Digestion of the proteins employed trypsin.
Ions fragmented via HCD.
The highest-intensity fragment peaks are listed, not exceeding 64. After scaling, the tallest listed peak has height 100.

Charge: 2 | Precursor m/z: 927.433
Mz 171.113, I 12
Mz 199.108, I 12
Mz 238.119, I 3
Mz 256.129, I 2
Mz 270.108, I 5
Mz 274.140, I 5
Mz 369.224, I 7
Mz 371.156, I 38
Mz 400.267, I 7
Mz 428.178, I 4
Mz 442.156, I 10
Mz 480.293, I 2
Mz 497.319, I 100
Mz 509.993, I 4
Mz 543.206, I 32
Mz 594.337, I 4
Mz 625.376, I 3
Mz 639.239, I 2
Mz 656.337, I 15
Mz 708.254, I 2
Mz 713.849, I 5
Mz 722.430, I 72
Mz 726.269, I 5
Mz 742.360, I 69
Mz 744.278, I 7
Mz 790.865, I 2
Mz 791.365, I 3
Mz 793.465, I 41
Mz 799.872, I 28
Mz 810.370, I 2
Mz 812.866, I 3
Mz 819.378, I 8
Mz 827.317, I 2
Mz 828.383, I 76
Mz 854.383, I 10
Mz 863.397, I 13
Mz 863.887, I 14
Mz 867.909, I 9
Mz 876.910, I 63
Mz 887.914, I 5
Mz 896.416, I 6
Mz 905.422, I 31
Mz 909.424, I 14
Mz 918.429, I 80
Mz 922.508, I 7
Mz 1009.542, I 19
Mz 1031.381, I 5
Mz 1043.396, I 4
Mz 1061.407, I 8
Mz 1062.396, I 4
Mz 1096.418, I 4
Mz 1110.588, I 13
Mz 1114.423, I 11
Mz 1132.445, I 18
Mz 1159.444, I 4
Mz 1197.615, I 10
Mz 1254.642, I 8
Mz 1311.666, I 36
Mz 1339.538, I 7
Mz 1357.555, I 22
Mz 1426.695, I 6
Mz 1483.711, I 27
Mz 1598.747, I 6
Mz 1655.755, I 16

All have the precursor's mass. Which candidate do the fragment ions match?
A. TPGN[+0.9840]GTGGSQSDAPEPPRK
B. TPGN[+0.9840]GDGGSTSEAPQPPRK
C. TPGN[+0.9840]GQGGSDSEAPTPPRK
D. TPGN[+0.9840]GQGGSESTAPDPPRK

B, that is, TPGN[+0.9840]GDGGSTSEAPQPPRK. Matched b and y ions stand at 17 for A, 31 for B, 18 for C and 17 for D.

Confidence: 0.99
Identified fragments:
ion	m/z
y3	400.267
y4	497.319
y5	625.376
y6	722.430
y7	793.465
y8	922.508
y9	1009.542
y10	1110.588
y11	1197.615
y12	1254.642
y13	1311.666
y13²⁺	656.337
y14	1426.695
y14²⁺	713.849
y15	1483.711
y15²⁺	742.360
y16	1598.747
y16²⁺	799.872
y17	1655.755
y17²⁺	828.383
y18²⁺	876.910
b2	199.108
b3	256.129
b4	371.156
b5	428.178
b6	543.206
b9	744.278
b12	1061.407
b13	1132.445
b15	1357.555
b18²⁺	854.383
y4-NH3	480.293
y16-H2O²⁺	790.865
y16-NH3²⁺	791.365
y17-H2O²⁺	819.378
y18-H2O²⁺	867.909
b3-H2O	238.119
b8-H2O	639.239
b9-H2O	726.269
b10-H2O	827.317
b12-H2O	1043.396
b13-H2O	1114.423
b15-H2O	1339.538
a2	171.113
precursor-H2O²⁺	918.429
int. PGN[+0.9840]	270.108
int. PGN[+0.9840]GD	442.156